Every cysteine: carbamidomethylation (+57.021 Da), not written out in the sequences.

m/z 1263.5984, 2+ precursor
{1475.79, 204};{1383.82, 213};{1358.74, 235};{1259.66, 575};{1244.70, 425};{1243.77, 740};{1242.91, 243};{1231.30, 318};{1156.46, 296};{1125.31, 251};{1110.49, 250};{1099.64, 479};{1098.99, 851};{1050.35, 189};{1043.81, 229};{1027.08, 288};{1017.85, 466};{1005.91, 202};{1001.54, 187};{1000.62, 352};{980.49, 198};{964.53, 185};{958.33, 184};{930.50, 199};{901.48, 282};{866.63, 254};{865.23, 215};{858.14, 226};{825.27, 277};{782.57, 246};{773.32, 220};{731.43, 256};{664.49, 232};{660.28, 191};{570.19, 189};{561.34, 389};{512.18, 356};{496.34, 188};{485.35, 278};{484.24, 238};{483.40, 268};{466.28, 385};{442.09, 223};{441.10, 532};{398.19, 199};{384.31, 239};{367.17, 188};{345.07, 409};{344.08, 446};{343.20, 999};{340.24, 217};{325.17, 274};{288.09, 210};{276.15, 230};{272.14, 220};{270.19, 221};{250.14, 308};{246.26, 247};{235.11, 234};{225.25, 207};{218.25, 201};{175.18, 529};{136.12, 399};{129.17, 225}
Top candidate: NYYALGGQDWDPEQSKLSEVAR, 99%
Modified residues: none
Theoretical neutral mass: 2525.1823 Da
Explained intensity: 33%
Order not fixed by the main ion series: N1-Y2, L5-W10, P12-E13, Q14-L17, E19-V20
Identified fragments:
* 136.12 = imm. Y
* 175.18 = y1
* 246.26 = y2
* 250.14 = a2
* 441.10 = b3
* 512.18 = b4
* 561.34 = y5
* 664.49 = b6-18
* 964.53 = b9-18
* 1000.62 = y9-17
* 1001.54 = y9-17 M+1
* 1017.85 = y9
* 1027.08 = b18^2+
* 1043.81 = y19^2+
* 1125.31 = y20^2+
* 1243.77 = y11
* 1244.70 = y11 M+1
* 1358.74 = y12

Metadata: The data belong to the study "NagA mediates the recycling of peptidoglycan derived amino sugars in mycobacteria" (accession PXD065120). The sample derives from Mycolicibacterium smegmatis. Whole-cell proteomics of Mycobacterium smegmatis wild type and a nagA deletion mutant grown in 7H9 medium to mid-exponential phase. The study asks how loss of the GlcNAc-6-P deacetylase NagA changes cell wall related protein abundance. Sample details: material: whole cells; medium: Middlebrook 7H9; time: mid-exponential phase (OD600 0.8); genotype: wild type. Digestion was done with trypsin. MS/MS acquired on Orbitrap Fusion. Expect fragment mass errors of up to 0.5 m/z.